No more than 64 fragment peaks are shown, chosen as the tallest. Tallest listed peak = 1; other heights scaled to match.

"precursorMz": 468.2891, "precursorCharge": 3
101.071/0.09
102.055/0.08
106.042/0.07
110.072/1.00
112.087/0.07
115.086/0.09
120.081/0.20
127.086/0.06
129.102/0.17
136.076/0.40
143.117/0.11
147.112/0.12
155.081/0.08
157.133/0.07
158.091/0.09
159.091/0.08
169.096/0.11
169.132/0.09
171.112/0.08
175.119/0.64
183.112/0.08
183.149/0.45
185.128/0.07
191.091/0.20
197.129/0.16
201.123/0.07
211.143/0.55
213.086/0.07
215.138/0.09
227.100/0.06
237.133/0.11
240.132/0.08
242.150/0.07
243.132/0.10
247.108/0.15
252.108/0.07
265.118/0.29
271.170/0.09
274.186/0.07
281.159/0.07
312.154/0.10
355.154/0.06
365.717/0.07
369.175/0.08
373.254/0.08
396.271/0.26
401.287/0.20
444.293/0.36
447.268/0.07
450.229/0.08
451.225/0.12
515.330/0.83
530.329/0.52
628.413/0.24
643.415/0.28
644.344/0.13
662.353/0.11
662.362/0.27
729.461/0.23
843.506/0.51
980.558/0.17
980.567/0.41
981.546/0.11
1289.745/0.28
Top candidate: IPLVHNTLAAVVR
Conf.: near certain, 99%
Mods: none
Elemental formula: C64H111N19O16
Monoisotopic mass: 1401.8456 Da
Matched intensity: 57%
Bond coverage: 11 of 12
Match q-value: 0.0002
Order not shown by the fragments: L3-V4
Ion assignments:
immonium H: 110.072
immonium R-NH3: 112.087
AV-CO internal: 143.117
LA-CO internal: 157.133
y1-NH3: 158.091
AV internal: 171.112
y1: 175.119
a2: 183.149
LA internal: 185.128
TL-H2O internal: 197.129
b2: 211.143
TL internal: 215.138
VH internal: 237.133
AAV internal: 242.150
HN internal: 252.108
y2: 274.186
y3: 373.254
y4: 444.293
PLVH internal: 447.268
y5: 515.330
y6: 628.413
PLVHNT internal: 662.362
y7: 729.461
y8: 843.506
y9: 980.567
y12: 1289.745

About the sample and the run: Material from Streptomyces rimosus subsp. rimosus was analysed. Recorded for this sample: material: cells. The protein sample was treated with trypsin for digestion. Source instrument: Q Exactive HF. These are deconvoluted peaks, so an ion of higher charge, the precursor included, can appear at its 1+ m/z.